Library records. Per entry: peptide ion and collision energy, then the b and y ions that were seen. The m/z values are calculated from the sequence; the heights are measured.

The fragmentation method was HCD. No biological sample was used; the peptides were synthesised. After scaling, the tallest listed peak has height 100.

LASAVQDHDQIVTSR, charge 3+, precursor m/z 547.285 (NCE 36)
m/z: 175.119 h: 96 label: y(1)
m/z: 185.128 h: 82 label: b(2)
m/z: 262.151 h: 14 label: y(2)
m/z: 272.160 h: 11 label: b(3)
m/z: 363.199 h: 54 label: y(3)
m/z: 462.267 h: 68 label: y(4)
m/z: 478.251 h: 50 label: y(8)(2+)
m/z: 533.252 h: 7 label: b(10)(2+)
m/z: 535.765 h: 21 label: y(9)(2+)
m/z: 575.351 h: 43 label: y(5)
m/z: 599.794 h: 25 label: y(10)(2+)
m/z: 649.328 h: 82 label: y(11)(2+)
m/z: 684.847 h: 36 label: y(12)(2+)
m/z: 685.352 h: 29 label: b(7)
m/z: 703.410 h: 68 label: y(6)
m/z: 728.363 h: 100 label: y(13)(2+)
m/z: 763.882 h: 43 label: y(14)(2+)
m/z: 818.437 h: 86 label: y(7)
m/z: 955.496 h: 64 label: y(8)
m/z: 1070.522 h: 86 label: y(9)
m/z: 1198.581 h: 39 label: y(10)

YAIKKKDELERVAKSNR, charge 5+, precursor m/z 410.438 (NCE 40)
m/z: 175.119 h: 99 label: y(1)
m/z: 235.108 h: 6 label: b(2)
m/z: 289.162 h: 15 label: y(2)
m/z: 376.194 h: 56 label: y(3)
m/z: 415.751 h: 26 label: y(7)(2+)
m/z: 480.273 h: 28 label: y(8)(2+)
m/z: 482.267 h: 6 label: y(12)(3+)
m/z: 504.289 h: 26 label: y(4)
m/z: 524.965 h: 8 label: y(13)(3+)
m/z: 536.815 h: 59 label: y(9)(2+)
m/z: 567.664 h: 14 label: y(14)(3+)
m/z: 575.326 h: 27 label: y(5)
m/z: 601.336 h: 80 label: y(10)(2+)
m/z: 658.849 h: 87 label: y(11)(2+)
m/z: 674.394 h: 28 label: y(6)
m/z: 722.897 h: 100 label: y(12)(2+)
m/z: 786.944 h: 62 label: y(13)(2+)
m/z: 850.992 h: 4 label: y(14)(2+)

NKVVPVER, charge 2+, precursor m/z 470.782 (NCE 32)
m/z: 175.119 h: 15 label: y(1)
m/z: 243.145 h: 27 label: b(2)
m/z: 342.214 h: 35 label: b(3)
m/z: 403.230 h: 1 label: y(3)
m/z: 413.761 h: 7 label: y(7)(2+)
m/z: 441.282 h: 11 label: b(4)
m/z: 500.283 h: 74 label: y(4)
m/z: 599.351 h: 93 label: y(5)
m/z: 698.420 h: 100 label: y(6)

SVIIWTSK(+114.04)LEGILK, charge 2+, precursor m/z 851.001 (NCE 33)
m/z: 147.113 h: 11 label: y(1)
m/z: 187.108 h: 54 label: b(2)
m/z: 260.197 h: 21 label: y(2)
m/z: 300.192 h: 100 label: b(3)
m/z: 413.276 h: 20 label: b(4)
m/z: 430.302 h: 18 label: y(4)
m/z: 559.345 h: 10 label: y(5)
m/z: 644.867 h: 19 label: y(10)(2+)
m/z: 672.429 h: 21 label: y(6)
m/z: 700.403 h: 5 label: b(6)
m/z: 701.409 h: 9 label: y(11)(2+)
m/z: 914.567 h: 11 label: y(7)
m/z: 1001.599 h: 53 label: y(8)
m/z: 1102.647 h: 89 label: y(9)
m/z: 1288.726 h: 99 label: y(10)
m/z: 1401.810 h: 29 label: y(11)

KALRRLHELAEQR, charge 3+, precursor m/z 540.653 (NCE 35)
m/z: 175.119 h: 34 label: y(1)
m/z: 200.139 h: 3 label: b(2)
m/z: 303.178 h: 81 label: y(2)
m/z: 313.216 h: 5 label: b(5)(2+)
m/z: 369.758 h: 3 label: b(6)(2+)
m/z: 432.220 h: 3 label: y(3)
m/z: 438.288 h: 8 label: b(7)(2+)
m/z: 441.725 h: 5 label: y(7)(2+)
m/z: 469.325 h: 1 label: b(4)
m/z: 502.809 h: 16 label: b(8)(2+)
m/z: 559.351 h: 6 label: b(9)(2+)
m/z: 576.318 h: 5 label: y(9)(2+)
m/z: 594.870 h: 19 label: b(10)(2+)
m/z: 616.341 h: 22 label: y(5)
m/z: 625.426 h: 1 label: b(5)
m/z: 659.391 h: 100 label: b(11)(2+)
m/z: 723.420 h: 21 label: b(12)(2+)
m/z: 745.384 h: 17 label: y(6)
m/z: 882.443 h: 5 label: y(7)

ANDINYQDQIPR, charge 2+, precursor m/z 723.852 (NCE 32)
m/z: 175.119 h: 13 label: y(1)
m/z: 186.087 h: 26 label: b(2)
m/z: 272.172 h: 95 label: y(2)
m/z: 301.114 h: 100 label: b(3)
m/z: 385.256 h: 13 label: y(3)
m/z: 414.198 h: 7 label: b(4)
m/z: 513.314 h: 33 label: y(4)
m/z: 528.241 h: 3 label: b(5)
m/z: 628.341 h: 28 label: y(5)
m/z: 691.305 h: 4 label: b(6)
m/z: 756.400 h: 38 label: y(6)
m/z: 919.463 h: 44 label: y(7)
m/z: 1033.506 h: 90 label: y(8)
m/z: 1146.590 h: 14 label: y(9)
m/z: 1261.617 h: 10 label: y(10)

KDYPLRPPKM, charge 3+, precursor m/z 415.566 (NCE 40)
m/z: 150.058 h: 100 label: y(1)
m/z: 244.129 h: 14 label: b(2)
m/z: 278.153 h: 12 label: y(2)
m/z: 375.206 h: 14 label: y(3)
m/z: 387.219 h: 11 label: b(6)(2+)
m/z: 407.193 h: 14 label: b(3)
m/z: 419.752 h: 35 label: y(7)(2+)
m/z: 435.745 h: 7 label: b(7)(2+)
m/z: 472.259 h: 39 label: y(4)
m/z: 484.272 h: 4 label: b(8)(2+)
m/z: 617.329 h: 7 label: b(5)
m/z: 628.360 h: 21 label: y(5)
m/z: 741.444 h: 37 label: y(6)
m/z: 773.430 h: 2 label: b(6)
m/z: 838.497 h: 68 label: y(7)
m/z: 967.536 h: 11 label: b(8)

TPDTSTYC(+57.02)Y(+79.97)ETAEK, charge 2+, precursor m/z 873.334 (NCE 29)
m/z: 147.113 h: 20 label: y(1)
m/z: 199.108 h: 21 label: b(2)
m/z: 276.155 h: 20 label: y(2)
m/z: 314.135 h: 45 label: b(3)
m/z: 347.193 h: 19 label: y(3)
m/z: 415.182 h: 27 label: b(4)
m/z: 448.240 h: 30 label: y(4)
m/z: 502.214 h: 9 label: b(5)
m/z: 577.283 h: 8 label: y(5)
m/z: 666.247 h: 6 label: y(10)(2+)
m/z: 716.771 h: 5 label: y(11)(2+)
m/z: 822.810 h: 100 label: y(13)(2+)
m/z: 1143.406 h: 44 label: y(8)
m/z: 1244.454 h: 41 label: y(9)
m/z: 1298.428 h: 8 label: b(10)
m/z: 1331.486 h: 68 label: y(10)
m/z: 1432.534 h: 32 label: y(11)
m/z: 1547.561 h: 29 label: y(12)

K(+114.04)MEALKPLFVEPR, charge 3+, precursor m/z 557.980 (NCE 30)
m/z: 175.119 h: 3 label: y(1)
m/z: 272.172 h: 59 label: y(2)
m/z: 324.179 h: 2 label: y(5)(2+)
m/z: 374.186 h: 13 label: b(2)
m/z: 401.214 h: 10 label: y(3)
m/z: 429.248 h: 57 label: y(7)(2+)
m/z: 456.752 h: 5 label: b(7)(2+)
m/z: 493.295 h: 14 label: y(8)(2+)
m/z: 500.283 h: 26 label: y(4)
m/z: 503.228 h: 10 label: b(3)
m/z: 513.294 h: 6 label: b(8)(2+)
m/z: 549.837 h: 4 label: y(9)(2+)
m/z: 574.265 h: 10 label: b(4)
m/z: 585.356 h: 12 label: y(10)(2+)
m/z: 586.828 h: 2 label: b(9)(2+)
m/z: 647.351 h: 72 label: y(5)
m/z: 649.877 h: 47 label: y(11)(2+)
m/z: 687.349 h: 37 label: b(5)
m/z: 715.397 h: 31 label: y(12)(2+)
m/z: 760.435 h: 23 label: y(6)
m/z: 815.444 h: 10 label: b(6)
m/z: 857.488 h: 100 label: y(7)
m/z: 985.583 h: 5 label: y(8)
m/z: 1025.581 h: 2 label: b(8)